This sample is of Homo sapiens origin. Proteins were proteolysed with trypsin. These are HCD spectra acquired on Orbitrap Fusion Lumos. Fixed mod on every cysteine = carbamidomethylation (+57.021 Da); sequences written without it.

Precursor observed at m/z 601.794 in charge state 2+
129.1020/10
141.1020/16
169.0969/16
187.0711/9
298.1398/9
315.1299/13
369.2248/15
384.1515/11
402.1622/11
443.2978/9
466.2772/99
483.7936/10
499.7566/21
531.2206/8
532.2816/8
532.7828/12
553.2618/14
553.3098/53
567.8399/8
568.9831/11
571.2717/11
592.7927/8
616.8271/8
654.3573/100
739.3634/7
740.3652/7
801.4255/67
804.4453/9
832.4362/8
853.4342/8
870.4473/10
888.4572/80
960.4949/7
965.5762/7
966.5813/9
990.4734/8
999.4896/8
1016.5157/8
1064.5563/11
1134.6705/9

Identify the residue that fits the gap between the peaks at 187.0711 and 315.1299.
Difference 128.0588, in line with glutamine (Q) (residue mass 128.0586).

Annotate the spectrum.
654.36 y6 | 466.28 y4 | 888.46 y8 | 801.43 y7 | 553.31 y5 | 499.76 y9-H2O++ | 369.22 y3 | 315.13 b3 | 384.15 b4-H2O | 402.16 b4 | 870.45 y8-H2O | 187.07 b2 | 1016.52 y9 | 592.79 precursor-H2O++ | 999.49 y9-NH3 | 531.22 b5-H2O

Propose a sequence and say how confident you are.
ADQSFTSPPPR - 0.99